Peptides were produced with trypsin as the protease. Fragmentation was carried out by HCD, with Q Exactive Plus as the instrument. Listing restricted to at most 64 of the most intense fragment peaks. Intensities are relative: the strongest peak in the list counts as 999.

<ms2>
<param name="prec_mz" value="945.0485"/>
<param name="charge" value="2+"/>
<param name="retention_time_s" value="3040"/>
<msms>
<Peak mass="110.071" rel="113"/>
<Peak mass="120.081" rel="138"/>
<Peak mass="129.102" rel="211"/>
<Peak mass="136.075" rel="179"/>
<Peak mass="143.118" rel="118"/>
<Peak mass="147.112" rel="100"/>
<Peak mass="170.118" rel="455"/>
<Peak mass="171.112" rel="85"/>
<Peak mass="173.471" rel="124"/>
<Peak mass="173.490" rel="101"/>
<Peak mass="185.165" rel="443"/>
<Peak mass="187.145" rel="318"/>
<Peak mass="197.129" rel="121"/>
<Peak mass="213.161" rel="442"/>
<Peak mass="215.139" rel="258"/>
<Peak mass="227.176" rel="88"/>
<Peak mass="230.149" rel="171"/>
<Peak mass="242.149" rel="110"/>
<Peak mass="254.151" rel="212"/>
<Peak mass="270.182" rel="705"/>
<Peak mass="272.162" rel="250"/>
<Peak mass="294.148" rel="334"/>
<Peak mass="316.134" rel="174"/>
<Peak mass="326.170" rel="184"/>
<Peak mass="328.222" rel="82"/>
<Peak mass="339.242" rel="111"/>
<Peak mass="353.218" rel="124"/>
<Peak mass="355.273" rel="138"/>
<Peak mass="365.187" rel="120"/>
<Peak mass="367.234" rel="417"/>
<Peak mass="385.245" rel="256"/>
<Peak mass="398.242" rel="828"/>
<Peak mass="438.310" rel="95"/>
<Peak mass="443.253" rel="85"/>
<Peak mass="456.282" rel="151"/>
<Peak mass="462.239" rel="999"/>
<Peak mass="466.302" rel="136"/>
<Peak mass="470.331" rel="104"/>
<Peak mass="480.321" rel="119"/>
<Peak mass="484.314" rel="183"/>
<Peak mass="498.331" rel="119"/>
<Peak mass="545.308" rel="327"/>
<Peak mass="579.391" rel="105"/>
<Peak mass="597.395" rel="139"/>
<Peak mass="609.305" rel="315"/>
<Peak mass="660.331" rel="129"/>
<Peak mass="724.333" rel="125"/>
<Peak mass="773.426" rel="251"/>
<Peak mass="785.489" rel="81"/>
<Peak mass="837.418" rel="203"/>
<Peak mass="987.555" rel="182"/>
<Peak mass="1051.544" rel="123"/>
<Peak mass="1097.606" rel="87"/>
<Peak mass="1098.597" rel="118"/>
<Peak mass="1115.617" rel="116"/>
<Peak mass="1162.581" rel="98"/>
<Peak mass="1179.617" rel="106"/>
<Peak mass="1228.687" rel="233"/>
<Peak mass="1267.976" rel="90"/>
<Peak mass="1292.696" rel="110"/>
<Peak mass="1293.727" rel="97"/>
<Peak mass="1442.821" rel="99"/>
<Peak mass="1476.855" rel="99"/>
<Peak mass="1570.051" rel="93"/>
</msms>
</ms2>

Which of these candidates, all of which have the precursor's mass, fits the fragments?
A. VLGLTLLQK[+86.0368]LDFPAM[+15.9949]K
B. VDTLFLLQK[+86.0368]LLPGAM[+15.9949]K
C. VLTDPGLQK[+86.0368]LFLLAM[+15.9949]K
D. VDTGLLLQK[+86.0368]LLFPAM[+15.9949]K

Answer: A

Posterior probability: 90%
Fragment ions:
147.112 y1
294.148 y2
365.187 y3
462.239 y4
609.305 y5
724.333 y6
837.418 y7
1051.544 y8
1179.617 y9
1292.696 y10
213.161 b2
270.182 b3
484.314 b5
597.395 b6
129.102 y1-H2O
230.149 y2-CH4SO
398.242 y4-CH4SO
545.308 y5-CH4SO
987.555 y8-CH4SO
1115.617 y9-CH4SO
1162.581 y9-NH3
1228.687 y10-CH4SO
1442.821 y12-CH4SO
466.302 b5-H2O
579.391 b6-H2O
185.165 a2
254.151 int. GLT-H2O
272.162 int. GLT
316.134 int. PAM[+15.9949]
328.222 int. LTL
385.245 int. LGLT
443.253 int. K[+86.0368]LD
456.282 int. LQK[+86.0368]
120.081 F immonium